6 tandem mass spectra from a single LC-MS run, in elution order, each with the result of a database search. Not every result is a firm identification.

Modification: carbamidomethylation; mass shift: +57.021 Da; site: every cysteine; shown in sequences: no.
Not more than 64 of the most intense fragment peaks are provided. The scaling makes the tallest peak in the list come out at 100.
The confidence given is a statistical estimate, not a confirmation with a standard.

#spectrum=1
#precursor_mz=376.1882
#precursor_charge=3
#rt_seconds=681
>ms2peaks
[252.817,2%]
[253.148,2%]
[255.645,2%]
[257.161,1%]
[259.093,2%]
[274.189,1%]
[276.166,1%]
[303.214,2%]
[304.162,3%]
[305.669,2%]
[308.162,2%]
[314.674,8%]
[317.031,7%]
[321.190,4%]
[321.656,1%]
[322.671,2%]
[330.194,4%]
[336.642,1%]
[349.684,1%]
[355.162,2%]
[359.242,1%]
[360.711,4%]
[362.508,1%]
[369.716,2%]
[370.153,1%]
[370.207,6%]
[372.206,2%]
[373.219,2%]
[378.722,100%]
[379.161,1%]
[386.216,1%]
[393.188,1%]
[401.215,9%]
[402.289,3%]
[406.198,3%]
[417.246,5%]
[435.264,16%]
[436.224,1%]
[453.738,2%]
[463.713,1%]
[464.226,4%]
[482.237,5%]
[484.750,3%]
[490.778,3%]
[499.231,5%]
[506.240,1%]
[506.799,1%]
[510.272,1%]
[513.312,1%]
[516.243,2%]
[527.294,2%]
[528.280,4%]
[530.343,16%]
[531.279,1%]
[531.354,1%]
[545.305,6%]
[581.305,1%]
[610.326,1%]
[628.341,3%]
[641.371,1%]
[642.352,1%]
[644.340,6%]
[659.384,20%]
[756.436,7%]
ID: GYYVKDPER, probability 90%
Chemical formula: C51H75N13O16
Share of listed intensity explained: 10%
Bond coverage: 6 of 8
Species: Myxococcus xanthus
Measured neutral mass: 1125.543 Da
Assigned peaks: 401.215 y3, 644.340 y5, 304.162 y2, 516.243 y4, 453.738 y7^2, 372.206 y6^2, 322.671 y5^2, 355.162 b6-NH3^2

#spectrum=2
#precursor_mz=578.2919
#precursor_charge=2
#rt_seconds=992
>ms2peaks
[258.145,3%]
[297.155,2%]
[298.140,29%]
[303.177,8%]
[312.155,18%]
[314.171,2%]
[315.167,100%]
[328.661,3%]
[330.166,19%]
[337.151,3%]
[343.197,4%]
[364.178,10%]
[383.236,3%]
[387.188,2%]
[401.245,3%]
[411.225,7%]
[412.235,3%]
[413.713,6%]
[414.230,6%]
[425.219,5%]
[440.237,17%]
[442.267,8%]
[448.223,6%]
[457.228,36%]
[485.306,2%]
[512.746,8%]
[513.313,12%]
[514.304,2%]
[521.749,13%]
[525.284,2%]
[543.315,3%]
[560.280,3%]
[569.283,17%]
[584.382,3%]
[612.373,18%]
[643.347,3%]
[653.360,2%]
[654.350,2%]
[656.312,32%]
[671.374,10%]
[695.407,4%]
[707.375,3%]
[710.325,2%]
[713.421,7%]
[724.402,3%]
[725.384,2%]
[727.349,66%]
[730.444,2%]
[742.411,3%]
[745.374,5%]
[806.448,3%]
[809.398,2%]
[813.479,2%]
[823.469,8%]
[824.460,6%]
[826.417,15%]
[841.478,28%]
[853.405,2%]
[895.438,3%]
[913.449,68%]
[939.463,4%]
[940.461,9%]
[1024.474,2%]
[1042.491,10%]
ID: LESVASEHGAR, probability 99%
Chemical formula: C47H78N16O18
Share of listed intensity explained: 54%
Bond coverage: 8 of 10
Species: Myxococcus xanthus
Measured neutral mass: 1154.569 Da
Assigned peaks: 913.449 y9, 727.349 y7, 457.228 y9^2, 656.312 y6, 330.166 b3, 312.155 b3-H2O, 569.283 y5, 440.237 y4, 826.417 y8, 521.749 y10^2, 364.178 y7^2, 1042.491 y10, 512.746 y10-H2O^2, 303.177 y3, 411.225 b4-H2O, 448.223 y9-H2O^2, 413.713 y8^2, 895.438 y9-H2O, 258.145 internal SVA, 328.661 y6^2, 1024.474 y10-H2O, 387.188 internal ESVA, 853.405 b8, 710.325 y7-NH3, 809.398 y8-NH3

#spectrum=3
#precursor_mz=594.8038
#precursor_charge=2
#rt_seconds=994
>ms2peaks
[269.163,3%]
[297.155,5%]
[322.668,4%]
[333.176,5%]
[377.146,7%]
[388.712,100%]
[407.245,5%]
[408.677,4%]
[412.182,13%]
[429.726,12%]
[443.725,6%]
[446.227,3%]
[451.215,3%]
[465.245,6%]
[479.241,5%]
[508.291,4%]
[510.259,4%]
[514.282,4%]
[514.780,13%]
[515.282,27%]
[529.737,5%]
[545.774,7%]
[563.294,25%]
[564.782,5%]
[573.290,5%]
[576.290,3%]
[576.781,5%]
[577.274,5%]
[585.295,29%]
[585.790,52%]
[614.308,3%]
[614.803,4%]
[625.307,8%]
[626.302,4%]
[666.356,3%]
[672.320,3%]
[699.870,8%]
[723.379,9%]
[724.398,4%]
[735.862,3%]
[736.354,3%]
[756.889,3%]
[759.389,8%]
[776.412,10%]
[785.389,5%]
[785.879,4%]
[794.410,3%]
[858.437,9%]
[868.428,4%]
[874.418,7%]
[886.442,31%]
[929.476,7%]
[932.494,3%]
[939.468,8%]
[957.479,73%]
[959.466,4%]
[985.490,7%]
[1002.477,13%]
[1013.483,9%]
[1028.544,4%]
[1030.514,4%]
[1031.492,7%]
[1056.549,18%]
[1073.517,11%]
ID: GVLHTTGGYAVN, probability 99%
Chemical formula: C52H81N15O17
Share of listed intensity explained: 25%
Bond coverage: 7 of 11
Species: Myxococcus xanthus
Measured neutral mass: 1187.593 Da
Assigned peaks: 957.479 b10, 886.442 b9, 1056.549 b11, 723.379 b8, 939.468 b10-H2O, 443.725 b9^2, 407.245 b4, 479.241 b10^2, 508.291 b5, 868.428 b9-H2O, 666.356 b7, 451.215 y9-H2O^2

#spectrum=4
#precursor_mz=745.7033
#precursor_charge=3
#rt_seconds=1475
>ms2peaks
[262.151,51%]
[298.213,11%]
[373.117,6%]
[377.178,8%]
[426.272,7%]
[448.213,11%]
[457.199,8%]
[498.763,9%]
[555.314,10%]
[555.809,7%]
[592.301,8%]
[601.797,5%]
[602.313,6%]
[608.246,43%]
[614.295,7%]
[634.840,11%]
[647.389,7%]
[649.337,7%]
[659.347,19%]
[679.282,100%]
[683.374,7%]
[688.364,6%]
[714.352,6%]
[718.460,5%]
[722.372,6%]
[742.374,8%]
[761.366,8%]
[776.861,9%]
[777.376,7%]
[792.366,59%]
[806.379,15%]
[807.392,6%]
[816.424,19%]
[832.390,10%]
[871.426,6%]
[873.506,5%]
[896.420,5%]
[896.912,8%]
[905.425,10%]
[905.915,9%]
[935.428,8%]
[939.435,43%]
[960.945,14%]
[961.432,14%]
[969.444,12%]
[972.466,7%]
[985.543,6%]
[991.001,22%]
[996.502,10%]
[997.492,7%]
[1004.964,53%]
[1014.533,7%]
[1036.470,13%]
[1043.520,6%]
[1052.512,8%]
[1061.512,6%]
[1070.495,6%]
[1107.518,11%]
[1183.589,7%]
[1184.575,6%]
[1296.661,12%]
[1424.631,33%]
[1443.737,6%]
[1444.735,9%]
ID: LLAQEQKPDCLFIACADSR, probability 99%
Chemical formula: C95H155N27O31S2
Share of listed intensity explained: 65%
Bond coverage: 15 of 18
Species: Myxococcus xanthus
Measured neutral mass: 2234.088 Da
Assigned peaks: 679.282 y6, 792.366 y7, 1004.964 y17^2, 262.151 y2, 939.435 y8, 608.246 y5, 1424.631 y12, 960.945 y16-NH3^2, 969.444 y16^2, 1296.661 b11, 298.213 b3, 448.213 y4, 905.425 y15^2, 555.314 b5, 832.390 y14-NH3^2, 776.861 y13^2, 1444.735 b12 M+1, 592.301 b10^2, 896.912 y15-NH3^2, 1052.512 y9, 377.178 y3, 1183.589 b10, 683.374 b6, 426.272 b4, 1443.737 b12, 1061.512 y18^2, 373.117 internal PDC, 722.372 b12^2, 896.420 y15-H2O^2

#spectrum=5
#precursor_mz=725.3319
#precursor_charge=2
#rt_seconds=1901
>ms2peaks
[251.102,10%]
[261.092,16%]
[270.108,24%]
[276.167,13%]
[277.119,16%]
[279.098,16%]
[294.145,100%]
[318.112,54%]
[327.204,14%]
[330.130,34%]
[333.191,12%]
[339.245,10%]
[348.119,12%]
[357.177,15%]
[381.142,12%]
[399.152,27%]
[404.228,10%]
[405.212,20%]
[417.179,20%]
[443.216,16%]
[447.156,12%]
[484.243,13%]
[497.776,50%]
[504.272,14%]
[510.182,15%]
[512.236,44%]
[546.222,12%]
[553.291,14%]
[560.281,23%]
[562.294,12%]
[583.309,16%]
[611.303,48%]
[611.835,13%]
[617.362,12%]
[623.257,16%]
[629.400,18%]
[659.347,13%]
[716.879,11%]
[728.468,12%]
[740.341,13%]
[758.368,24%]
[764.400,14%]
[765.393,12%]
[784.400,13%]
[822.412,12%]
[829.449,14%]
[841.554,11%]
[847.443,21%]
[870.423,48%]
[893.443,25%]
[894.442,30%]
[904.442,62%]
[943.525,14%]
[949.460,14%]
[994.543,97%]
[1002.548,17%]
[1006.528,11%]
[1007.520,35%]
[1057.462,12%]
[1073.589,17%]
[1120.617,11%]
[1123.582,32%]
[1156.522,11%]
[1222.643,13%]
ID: GMEVEPGDELVFQ, probability 80%; alternatively other, probability 20%
Measured neutral mass: 1448.649 Da
Assigned peaks: 294.145 y2, 904.442 y8, 318.112 b3, 611.303 internal PGDELV, 512.236 internal PGDEL, 399.152 internal EPGD, 270.108 internal PGD, 417.179 b4, 277.119 y2-NH3, 546.222 b5, 1156.522 b11

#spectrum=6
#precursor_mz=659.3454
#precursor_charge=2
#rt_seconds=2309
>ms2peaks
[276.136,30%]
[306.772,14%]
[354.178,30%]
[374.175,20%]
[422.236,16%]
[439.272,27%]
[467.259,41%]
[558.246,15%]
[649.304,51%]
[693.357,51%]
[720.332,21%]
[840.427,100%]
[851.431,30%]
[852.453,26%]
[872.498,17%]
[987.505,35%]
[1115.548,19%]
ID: IAGGPAPEFFQAL, probability 90%
Chemical formula: C63H92N14O17
Share of listed intensity explained: 60%
Bond coverage: 5 of 12
Species: Myxococcus xanthus
Measured neutral mass: 1316.676 Da
Assigned peaks: 840.427 b9, 693.357 b8, 467.259 b6, 987.505 b10, 851.431 y7, 276.136 internal FQ, 720.332 internal PEFFQA, 1115.548 b11

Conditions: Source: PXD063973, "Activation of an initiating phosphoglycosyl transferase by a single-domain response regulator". In terms of species, the sample is from Myxococcus xanthus DK 1622. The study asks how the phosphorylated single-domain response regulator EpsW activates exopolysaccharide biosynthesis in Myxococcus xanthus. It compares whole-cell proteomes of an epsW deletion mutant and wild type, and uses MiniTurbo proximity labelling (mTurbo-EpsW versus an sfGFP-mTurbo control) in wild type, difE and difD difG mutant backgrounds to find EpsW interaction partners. The sample: strain: DK1622 background; material: cells. Proteolysis: trypsin. Measured on Orbitrap Exploris 480 (HCD).